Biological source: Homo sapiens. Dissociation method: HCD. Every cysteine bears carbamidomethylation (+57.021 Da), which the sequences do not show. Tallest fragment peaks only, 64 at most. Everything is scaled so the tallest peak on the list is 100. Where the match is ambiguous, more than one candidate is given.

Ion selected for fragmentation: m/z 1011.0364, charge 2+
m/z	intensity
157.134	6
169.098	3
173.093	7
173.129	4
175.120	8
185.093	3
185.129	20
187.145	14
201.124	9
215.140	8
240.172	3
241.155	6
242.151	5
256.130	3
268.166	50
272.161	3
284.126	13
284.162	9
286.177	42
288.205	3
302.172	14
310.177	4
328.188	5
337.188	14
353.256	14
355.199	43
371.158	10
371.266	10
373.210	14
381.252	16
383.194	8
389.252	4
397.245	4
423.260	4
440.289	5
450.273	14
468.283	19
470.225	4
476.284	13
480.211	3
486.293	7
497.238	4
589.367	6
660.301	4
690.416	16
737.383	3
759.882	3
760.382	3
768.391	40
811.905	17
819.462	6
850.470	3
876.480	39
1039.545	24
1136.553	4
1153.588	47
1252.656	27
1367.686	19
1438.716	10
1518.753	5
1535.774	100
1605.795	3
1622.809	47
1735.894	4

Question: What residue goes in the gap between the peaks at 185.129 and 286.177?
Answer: Measured gap 101.048 versus residue mass 101.048: a match to threonine (T).

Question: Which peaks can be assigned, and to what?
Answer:
m/z 175.120: y1 +R
m/z 288.205: y2 +L
m/z 389.252: y3 +T
m/z 476.284: y4 +S
m/z 589.367: y5 +L
m/z 690.416: y6 +T
m/z 819.462: y7 +E
m/z 876.480: y8 +G
m/z 1039.545: y9 +Y
m/z 1153.588: y10 +N
m/z 1252.656: y11 +V
m/z 1367.686: y12 +D
m/z 1438.716: y13 +A
m/z 1535.774: y14 +P
m/z 768.391: y14++
m/z 1622.809: y15 +S
m/z 811.905: y15++
m/z 1735.894: y16 +I
m/z 185.129: b2 +IA
m/z 286.177: b3 +T
m/z 486.293: b5 +IS
m/z 1136.553: y10-NH3
m/z 1518.753: y14-NH3
m/z 759.882: y14-NH3++
m/z 268.166: b3-H2O
m/z 381.252: b4-H2O
m/z 468.283: b5-H2O
m/z 850.470: b9-H2O
m/z 157.134: a2
m/z 169.098: internal PA
m/z 173.093: internal AT
m/z 173.129: internal IS-CO
m/z 185.093: internal SP
m/z 187.145: internal TI-CO
m/z 201.124: internal IS
m/z 215.140: internal TI
m/z 256.130: internal SPA
m/z 284.126: internal PAD
m/z 284.162: internal TIS-H2O
m/z 302.172: internal TIS
m/z 371.158: internal SPAD
m/z 373.210: internal ATIS
m/z 383.194: internal PADV
m/z 497.238: internal PADVN
m/z 660.301: internal PADVNY
m/z 760.382: y14-NH3++ M+1

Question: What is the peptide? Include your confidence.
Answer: IATISPADVNYGETLSTLR, probability 99%

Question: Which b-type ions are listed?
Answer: b2, b3 and b5.